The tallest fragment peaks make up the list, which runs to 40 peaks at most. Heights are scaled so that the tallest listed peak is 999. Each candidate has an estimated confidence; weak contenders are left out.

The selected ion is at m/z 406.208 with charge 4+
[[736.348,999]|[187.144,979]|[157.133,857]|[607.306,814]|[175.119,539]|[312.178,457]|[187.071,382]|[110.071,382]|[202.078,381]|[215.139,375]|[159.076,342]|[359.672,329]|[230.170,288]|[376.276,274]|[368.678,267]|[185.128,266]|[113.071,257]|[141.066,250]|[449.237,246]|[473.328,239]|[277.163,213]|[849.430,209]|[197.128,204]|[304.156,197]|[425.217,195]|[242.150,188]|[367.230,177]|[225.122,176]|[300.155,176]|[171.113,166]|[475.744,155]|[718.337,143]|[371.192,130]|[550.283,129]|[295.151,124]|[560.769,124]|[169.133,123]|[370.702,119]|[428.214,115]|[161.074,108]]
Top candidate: ALGELGMTLEGTHHR
Assignment confidence: almost certain, 99%
Modified residues: none
Theoretical neutral mass: 1620.8042 Da
Backbone bonds with an ion: 11 of 14
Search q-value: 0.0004
Assigned peaks:
[[736.348,999] "y6"|[187.144,979] "TL-28 internal"|[157.133,857] "a2"|[607.306,814] "y5"|[175.119,539] "y1"|[312.178,457] "y2"|[187.071,382] "GE internal"|[110.071,382] "Imm-H"|[202.078,381] "n/a"|[215.139,375] "TL internal"|[159.076,342] "GT internal"|[359.672,329] "y6-18^2"|[230.170,288] "n/a"|[376.276,274] "n/a"|[368.678,267] "y6^2"|[185.128,266] "b2"|[113.071,257] "n/a"|[141.066,250] "GT-18 internal"|[449.237,246] "y3"|[473.328,239] "n/a"|[277.163,213] "n/a"|[849.430,209] "y7"|[197.128,204] "TL-18 internal"|[304.156,197] "y5^2"|[425.217,195] "y7^2"|[242.150,188] "b3"|[367.230,177] "n/a"|[225.122,176] "y3^2"|[300.155,176] "LGE internal"|[171.113,166] "LG internal"|[475.744,155] "y8^2"|[718.337,143] "y6-18"|[371.192,130] "b4"|[550.283,129] "y4"|[295.151,124] "y2-17"|[560.769,124] "y10-18^2"|[169.133,123] "n/a"|[370.702,119] "n/a"|[428.214,115] "n/a"|[161.074,108] "n/a"]

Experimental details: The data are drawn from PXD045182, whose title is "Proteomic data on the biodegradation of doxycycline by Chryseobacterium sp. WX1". The sample analysed here came from Chryseobacterium sp. P567. Sample details: strain: WX1; material: cells; time: 24 h; medium: doxycycline degradation medium. The peptides result from digestion with trypsin. The instrument was Orbitrap Exploris 480, and the fragmentation method was HCD.